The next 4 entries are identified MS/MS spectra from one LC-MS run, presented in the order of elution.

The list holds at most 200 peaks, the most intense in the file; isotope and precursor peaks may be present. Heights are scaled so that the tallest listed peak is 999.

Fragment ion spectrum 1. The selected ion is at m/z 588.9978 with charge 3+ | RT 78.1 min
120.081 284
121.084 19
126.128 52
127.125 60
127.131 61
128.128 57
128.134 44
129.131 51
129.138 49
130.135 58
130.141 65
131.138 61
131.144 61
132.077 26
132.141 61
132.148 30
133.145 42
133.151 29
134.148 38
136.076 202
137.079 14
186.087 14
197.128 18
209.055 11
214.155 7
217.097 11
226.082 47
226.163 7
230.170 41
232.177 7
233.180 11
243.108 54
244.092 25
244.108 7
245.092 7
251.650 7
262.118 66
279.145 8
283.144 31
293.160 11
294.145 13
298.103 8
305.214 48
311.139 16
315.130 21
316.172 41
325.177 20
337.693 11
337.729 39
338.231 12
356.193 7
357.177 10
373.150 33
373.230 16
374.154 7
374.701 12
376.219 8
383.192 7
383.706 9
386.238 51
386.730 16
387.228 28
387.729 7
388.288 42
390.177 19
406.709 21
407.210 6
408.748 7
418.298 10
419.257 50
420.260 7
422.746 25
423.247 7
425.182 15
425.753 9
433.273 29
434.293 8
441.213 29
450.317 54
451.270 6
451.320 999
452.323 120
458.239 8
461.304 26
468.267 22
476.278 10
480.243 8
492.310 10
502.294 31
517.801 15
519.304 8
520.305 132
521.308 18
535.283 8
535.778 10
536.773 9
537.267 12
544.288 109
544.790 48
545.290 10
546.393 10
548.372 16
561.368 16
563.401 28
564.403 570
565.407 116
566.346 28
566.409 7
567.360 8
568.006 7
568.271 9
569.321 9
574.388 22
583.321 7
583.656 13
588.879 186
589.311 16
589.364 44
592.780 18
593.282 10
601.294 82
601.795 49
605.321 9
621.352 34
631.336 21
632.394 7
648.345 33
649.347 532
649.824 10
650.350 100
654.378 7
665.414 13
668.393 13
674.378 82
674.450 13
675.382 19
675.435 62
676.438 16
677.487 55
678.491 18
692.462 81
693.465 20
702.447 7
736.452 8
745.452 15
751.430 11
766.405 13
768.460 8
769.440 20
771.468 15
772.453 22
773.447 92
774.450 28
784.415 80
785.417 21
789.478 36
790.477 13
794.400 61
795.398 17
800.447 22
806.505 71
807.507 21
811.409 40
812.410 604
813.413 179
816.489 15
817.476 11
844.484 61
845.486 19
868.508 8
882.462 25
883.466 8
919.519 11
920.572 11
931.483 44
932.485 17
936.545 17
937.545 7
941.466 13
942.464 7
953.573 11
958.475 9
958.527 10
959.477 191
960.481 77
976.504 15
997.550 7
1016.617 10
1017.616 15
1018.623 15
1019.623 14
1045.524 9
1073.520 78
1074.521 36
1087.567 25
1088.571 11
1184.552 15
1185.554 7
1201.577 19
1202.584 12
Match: (tmtpro)-NTEYFNQLK(tmtpro)
Chance of being right: 99%
Modified residues: a TMTpro tag on the N-terminus and a TMTpro tag on K9; Intensity explained: 71%; Protein's organism: Homo sapiens
Fragment ions: 120.081 -> imm(F), 121.084 -> imm(F) isotope, 126.128 -> reporter, 127.125 -> reporter, 127.131 -> reporter, 128.128 -> reporter, 128.134 -> reporter, 129.131 -> reporter, 129.138 -> reporter, 130.135 -> reporter, 130.141 -> reporter, 131.138 -> reporter, 131.144 -> reporter, 132.141 -> reporter, 132.148 -> reporter, 133.145 -> reporter, 133.151 -> reporter, 134.148 -> reporter, 136.076 -> imm(Y), 137.079 -> imm(Y) isotope, 226.163 -> y1++, 243.108 -> internal NQ, 262.118 -> internal FN, 283.144 -> internal YF-CO, 305.214 -> whole tag, 311.139 -> internal YF, 356.193 -> internal NQL, 390.177 -> internal FNQ, 419.257 -> b1+, 420.260 -> b1+ isotope, 425.182 -> internal YFN, 434.293 -> y1-NH3+, 451.320 -> y1+, 452.323 -> y1+ isotope, 492.310 -> a2+, 502.294 -> b2-H2O+, 520.305 -> b2+, 521.308 -> b2+ isotope, 546.393 -> y2-H2O+, 564.403 -> y2+, 565.407 -> y2+ isotope, 566.409 -> y2+ 2nd isotope, 583.321 -> parent-NH3+++, 583.656 -> parent-NH3+++ isotope, 621.352 -> a3+, 631.336 -> b3-H2O+, 649.347 -> b3+, 650.350 -> b3+ isotope, 674.450 -> y3-H2O+, 675.435 -> y3-NH3+, 676.438 -> y3-NH3+ isotope, 692.462 -> y3+, 693.465 -> y3+ isotope, 784.415 -> a4+, 785.417 -> a4+ isotope, 789.478 -> y4-NH3+, 790.477 -> y4-NH3+ isotope, 794.400 -> b4-H2O+, 795.398 -> b4-H2O+ isotope, 806.505 -> y4+, 807.507 -> y4+ isotope, 812.410 -> b4+, 813.413 -> b4+ isotope, 931.483 -> a5+, 932.485 -> a5+ isotope, 936.545 -> y5-NH3+, 937.545 -> y5-NH3+ isotope, 941.466 -> b5-H2O+, 942.464 -> b5-H2O+ isotope, 953.573 -> y5+, 959.477 -> b5+, 960.481 -> b5+ isotope, 1045.524 -> a6+, 1073.520 -> b6+, 1074.521 -> b6+ isotope, 1184.552 -> b7-NH3+, 1185.554 -> b7-NH3+ isotope, 1201.577 -> b7+, 1202.584 -> b7+ isotope

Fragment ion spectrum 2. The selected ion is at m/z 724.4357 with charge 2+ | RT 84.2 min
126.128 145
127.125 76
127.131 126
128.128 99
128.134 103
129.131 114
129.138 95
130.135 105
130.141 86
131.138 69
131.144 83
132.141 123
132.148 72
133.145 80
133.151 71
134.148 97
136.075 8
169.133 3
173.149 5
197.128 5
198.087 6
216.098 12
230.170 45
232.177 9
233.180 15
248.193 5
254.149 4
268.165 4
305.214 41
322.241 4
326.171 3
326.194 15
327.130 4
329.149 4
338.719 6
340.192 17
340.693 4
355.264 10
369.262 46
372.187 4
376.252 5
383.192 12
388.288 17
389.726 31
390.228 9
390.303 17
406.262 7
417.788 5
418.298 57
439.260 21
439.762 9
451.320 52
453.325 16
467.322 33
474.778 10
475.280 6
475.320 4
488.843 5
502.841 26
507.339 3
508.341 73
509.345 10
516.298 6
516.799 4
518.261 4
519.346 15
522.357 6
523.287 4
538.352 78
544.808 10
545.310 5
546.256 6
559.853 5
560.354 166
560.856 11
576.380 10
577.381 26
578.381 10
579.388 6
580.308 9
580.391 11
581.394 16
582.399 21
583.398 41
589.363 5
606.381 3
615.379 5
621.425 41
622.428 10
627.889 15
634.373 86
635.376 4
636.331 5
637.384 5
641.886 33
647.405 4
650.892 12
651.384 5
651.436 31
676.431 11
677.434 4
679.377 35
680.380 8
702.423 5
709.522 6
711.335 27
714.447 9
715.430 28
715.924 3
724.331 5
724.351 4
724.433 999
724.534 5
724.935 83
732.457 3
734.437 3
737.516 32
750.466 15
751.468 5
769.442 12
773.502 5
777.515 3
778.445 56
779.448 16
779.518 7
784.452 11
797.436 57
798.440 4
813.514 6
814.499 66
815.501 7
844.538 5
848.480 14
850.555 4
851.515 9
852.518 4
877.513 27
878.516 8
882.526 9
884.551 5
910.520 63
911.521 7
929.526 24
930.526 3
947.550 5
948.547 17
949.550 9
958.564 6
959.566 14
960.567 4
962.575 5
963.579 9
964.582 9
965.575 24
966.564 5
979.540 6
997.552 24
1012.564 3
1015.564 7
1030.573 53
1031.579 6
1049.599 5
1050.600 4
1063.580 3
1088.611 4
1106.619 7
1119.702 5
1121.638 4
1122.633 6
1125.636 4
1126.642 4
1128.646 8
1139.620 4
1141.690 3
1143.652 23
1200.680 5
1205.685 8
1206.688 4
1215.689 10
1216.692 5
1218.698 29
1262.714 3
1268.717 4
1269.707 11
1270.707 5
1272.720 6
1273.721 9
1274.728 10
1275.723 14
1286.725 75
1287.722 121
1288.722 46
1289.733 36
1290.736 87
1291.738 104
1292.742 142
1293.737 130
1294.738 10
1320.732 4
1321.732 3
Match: (tmtpro)-LTDYISK(tmtpro)
Chance of being right: 99%
Modified residues: a TMTpro tag on the N-terminus and a TMTpro tag on K7; Intensity explained: 58%; Protein's organism: Homo sapiens
Fragment ions: 126.128 -> reporter, 127.125 -> reporter, 127.131 -> reporter, 128.128 -> reporter, 128.134 -> reporter, 129.131 -> reporter, 129.138 -> reporter, 130.135 -> reporter, 130.141 -> reporter, 131.138 -> reporter, 131.144 -> reporter, 132.141 -> reporter, 132.148 -> reporter, 133.145 -> reporter, 133.151 -> reporter, 134.148 -> reporter, 136.075 -> imm(Y), 305.214 -> whole tag, 390.303 -> a1+, 418.298 -> b1+, 451.320 -> y1+, 519.346 -> b2+, 538.352 -> y2+, 606.381 -> a3+, 634.373 -> b3+, 635.376 -> b3+ isotope, 651.436 -> y3+, 715.430 -> parent-H2O++, 724.433 -> parent++, 724.935 -> parent++ isotope, 769.442 -> a4+, 797.436 -> b4+, 798.440 -> b4+ isotope, 814.499 -> y4+, 815.501 -> y4+ isotope, 882.526 -> a5+, 910.520 -> b5+, 911.521 -> b5+ isotope, 929.526 -> y5+, 930.526 -> y5+ isotope, 979.540 -> b6-H2O+, 997.552 -> b6+, 1012.564 -> y6-H2O+, 1030.573 -> y6+, 1031.579 -> y6+ isotope
Likely interfering peptide: (tmtpro)-AM(ox)GVVVATGVNTEIGK(tmtpro), charge 3, m/z 724.09; its peaks: 508.341 -> y2+, 523.287 -> b2+, 580.308 -> b3+, 621.425 -> y3+, 679.377 -> b4+, 750.466 -> y4+, 778.445 -> b5+, 851.515 -> y5+, 877.513 -> b6+, 948.547 -> b7+, 1049.599 -> b8+, 1106.619 -> b9+, 1205.685 -> b10+, 1293.737 -> y10+

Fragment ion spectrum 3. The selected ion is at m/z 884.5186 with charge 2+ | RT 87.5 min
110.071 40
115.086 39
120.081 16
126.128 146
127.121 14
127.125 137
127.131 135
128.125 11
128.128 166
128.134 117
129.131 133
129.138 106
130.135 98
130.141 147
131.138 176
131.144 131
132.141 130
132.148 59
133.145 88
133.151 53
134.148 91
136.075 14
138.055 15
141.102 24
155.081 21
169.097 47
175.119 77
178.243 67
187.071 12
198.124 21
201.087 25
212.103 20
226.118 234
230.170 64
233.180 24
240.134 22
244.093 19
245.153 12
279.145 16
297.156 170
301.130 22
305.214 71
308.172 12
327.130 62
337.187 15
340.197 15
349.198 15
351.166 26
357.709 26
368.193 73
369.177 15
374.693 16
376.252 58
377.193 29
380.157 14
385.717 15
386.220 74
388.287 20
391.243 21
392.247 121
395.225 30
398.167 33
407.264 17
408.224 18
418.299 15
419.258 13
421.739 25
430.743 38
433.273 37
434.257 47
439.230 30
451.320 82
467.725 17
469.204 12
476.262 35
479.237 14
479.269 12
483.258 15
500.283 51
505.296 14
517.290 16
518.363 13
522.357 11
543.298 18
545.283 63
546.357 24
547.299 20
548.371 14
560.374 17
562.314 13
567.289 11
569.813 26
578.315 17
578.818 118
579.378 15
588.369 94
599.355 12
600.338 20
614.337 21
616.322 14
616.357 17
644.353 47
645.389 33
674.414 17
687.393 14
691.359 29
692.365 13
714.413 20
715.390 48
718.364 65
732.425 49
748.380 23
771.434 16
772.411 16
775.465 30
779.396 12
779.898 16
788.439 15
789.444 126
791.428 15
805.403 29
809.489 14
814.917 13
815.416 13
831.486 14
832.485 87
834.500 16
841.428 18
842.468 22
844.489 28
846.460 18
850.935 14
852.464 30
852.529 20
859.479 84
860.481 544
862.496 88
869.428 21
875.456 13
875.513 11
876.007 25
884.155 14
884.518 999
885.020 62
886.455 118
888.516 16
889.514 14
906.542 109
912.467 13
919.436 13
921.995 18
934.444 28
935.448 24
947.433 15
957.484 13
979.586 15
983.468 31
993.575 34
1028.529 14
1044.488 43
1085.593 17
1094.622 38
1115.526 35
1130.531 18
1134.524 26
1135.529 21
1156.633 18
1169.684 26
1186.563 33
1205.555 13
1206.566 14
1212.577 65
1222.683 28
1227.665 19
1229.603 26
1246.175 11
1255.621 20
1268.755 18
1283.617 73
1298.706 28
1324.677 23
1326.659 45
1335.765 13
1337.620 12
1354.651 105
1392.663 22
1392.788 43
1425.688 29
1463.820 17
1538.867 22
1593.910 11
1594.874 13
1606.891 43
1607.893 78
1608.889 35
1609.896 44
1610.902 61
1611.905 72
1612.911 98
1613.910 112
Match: (tmtpro)-AGLQTSPPIVPLDR
Chance of being right: 90%
Modified residues: a TMTpro tag on the N-terminus; Intensity explained: 41%; Protein's organism: Homo sapiens
Fragment ions: 126.128 -> reporter, 127.121 -> reporter, 127.125 -> reporter, 127.131 -> reporter, 128.125 -> reporter, 128.128 -> reporter, 128.134 -> reporter, 129.131 -> reporter, 129.138 -> reporter, 130.135 -> reporter, 130.141 -> reporter, 131.138 -> reporter, 131.144 -> reporter, 132.141 -> reporter, 132.148 -> reporter, 133.145 -> reporter, 133.151 -> reporter, 134.148 -> reporter, 175.119 -> y1+, 305.214 -> whole tag, 376.252 -> b1+, 433.273 -> b2+, 483.258 -> y4-NH3+, 500.283 -> y4+, 518.363 -> a3+, 546.357 -> b3+, 599.355 -> y5+, 674.414 -> b4+, 775.465 -> b5+, 809.489 -> y7+, 834.500 -> a6+, 844.489 -> b6-H2O+, 862.496 -> b6+, 875.513 -> parent-H2O++, 876.007 -> parent-NH3++, 884.518 -> parent++, 885.020 -> parent++ isotope, 906.542 -> y8+, 993.575 -> y9+, 1094.622 -> y10+, 1169.684 -> b9+, 1222.683 -> y11+, 1268.755 -> b10+, 1335.765 -> y12+, 1392.788 -> y13+, 1593.910 -> b13+

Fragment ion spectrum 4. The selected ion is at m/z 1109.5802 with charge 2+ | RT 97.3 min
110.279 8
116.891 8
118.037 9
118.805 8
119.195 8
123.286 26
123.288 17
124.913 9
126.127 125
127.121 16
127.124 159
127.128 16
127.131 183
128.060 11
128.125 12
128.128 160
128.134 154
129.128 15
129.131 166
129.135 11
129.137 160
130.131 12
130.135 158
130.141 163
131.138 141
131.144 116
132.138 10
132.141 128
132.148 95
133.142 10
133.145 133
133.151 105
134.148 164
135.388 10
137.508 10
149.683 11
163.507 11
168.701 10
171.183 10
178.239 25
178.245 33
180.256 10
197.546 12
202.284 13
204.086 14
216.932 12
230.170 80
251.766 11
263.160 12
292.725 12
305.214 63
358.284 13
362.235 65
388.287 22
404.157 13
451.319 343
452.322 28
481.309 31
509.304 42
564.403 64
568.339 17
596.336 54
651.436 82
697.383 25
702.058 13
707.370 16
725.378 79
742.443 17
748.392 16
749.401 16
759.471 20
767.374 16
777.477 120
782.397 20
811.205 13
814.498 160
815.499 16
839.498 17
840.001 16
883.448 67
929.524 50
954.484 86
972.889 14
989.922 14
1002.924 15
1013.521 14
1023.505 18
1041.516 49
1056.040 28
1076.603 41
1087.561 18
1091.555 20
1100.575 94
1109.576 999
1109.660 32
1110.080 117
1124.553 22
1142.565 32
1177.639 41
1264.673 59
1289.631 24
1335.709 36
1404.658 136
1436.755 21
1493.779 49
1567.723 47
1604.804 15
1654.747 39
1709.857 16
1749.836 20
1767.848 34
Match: (tmtpro)-GFSEGTASTFDYSLK(tmtpro)
Chance of being right: 99%
Modified residues: a TMTpro tag on the N-terminus and a TMTpro tag on K15; Intensity explained: 87%; Protein's organism: Homo sapiens
Fragment ions: 126.127 -> reporter, 127.121 -> reporter, 127.124 -> reporter, 127.128 -> reporter, 127.131 -> reporter, 128.125 -> reporter, 128.128 -> reporter, 128.134 -> reporter, 129.128 -> reporter, 129.131 -> reporter, 129.135 -> reporter, 129.137 -> reporter, 130.131 -> reporter, 130.135 -> reporter, 130.141 -> reporter, 131.138 -> reporter, 131.144 -> reporter, 132.138 -> reporter, 132.141 -> reporter, 132.148 -> reporter, 133.142 -> reporter, 133.145 -> reporter, 133.151 -> reporter, 134.148 -> reporter, 305.214 -> whole tag, 362.235 -> b1+, 451.319 -> y1+, 452.322 -> y1+ isotope, 481.309 -> a2+, 509.304 -> b2+, 564.403 -> y2+, 568.339 -> a3+, 596.336 -> b3+, 651.436 -> y3+, 697.383 -> a4+, 707.370 -> b4-H2O+, 725.378 -> b4+, 782.397 -> b5+, 814.498 -> y4+, 815.499 -> y4+ isotope, 883.448 -> b6+, 929.524 -> y5+, 954.484 -> b7+, 1013.521 -> a8+, 1023.505 -> b8-H2O+, 1041.516 -> b8+, 1076.603 -> y6+, 1100.575 -> parent-H2O++, 1109.576 -> parent++, 1110.080 -> parent++ isotope, 1124.553 -> b9-H2O+, 1142.565 -> b9+, 1177.639 -> y7+, 1264.673 -> y8+, 1289.631 -> b10+, 1335.709 -> y9+, 1404.658 -> b11+, 1436.755 -> y10+, 1493.779 -> y11+, 1567.723 -> b12+, 1604.804 -> y12-H2O+, 1654.747 -> b13+, 1709.857 -> y13+, 1749.836 -> b14-H2O+, 1767.848 -> b14+

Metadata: The sample comes from Homo sapiens. Protease used: trypsin. Acquired on Orbitrap Fusion Lumos with HCD.